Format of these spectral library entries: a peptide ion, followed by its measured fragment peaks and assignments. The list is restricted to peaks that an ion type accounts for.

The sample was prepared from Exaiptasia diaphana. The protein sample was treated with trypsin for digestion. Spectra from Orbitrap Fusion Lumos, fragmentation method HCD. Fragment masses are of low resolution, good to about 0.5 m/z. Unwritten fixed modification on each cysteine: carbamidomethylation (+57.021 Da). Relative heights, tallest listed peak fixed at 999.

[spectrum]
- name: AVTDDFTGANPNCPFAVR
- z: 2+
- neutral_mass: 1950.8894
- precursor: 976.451
960.52; 999 y8
1074.55; 486 y9
1202.58; 462 y11
961.53; 358 y8 M+1
1303.72; 328 y12
589.42; 241 y5
1203.58; 225 b12
1304.67; 189 y12 M+1
1075.56; 172 y9 M+1
1145.64; 167 y10
175.18; 158 y1
171.18; 128 b2
143.18; 118 a2
749.44; 112 y6
1146.59; 94 y10 M+1
274.15; 85 y2
345.25; 76 y3
484.26; 73 b5-H2O
590.34; 72 y5 M+1
120.08; 70 immonium F
1450.78; 70 y13
502.32; 69 b5
863.46; 69 y7
943.53; 67 y8-NH3
492.31; 63 y4
Confidence: almost certain, 99%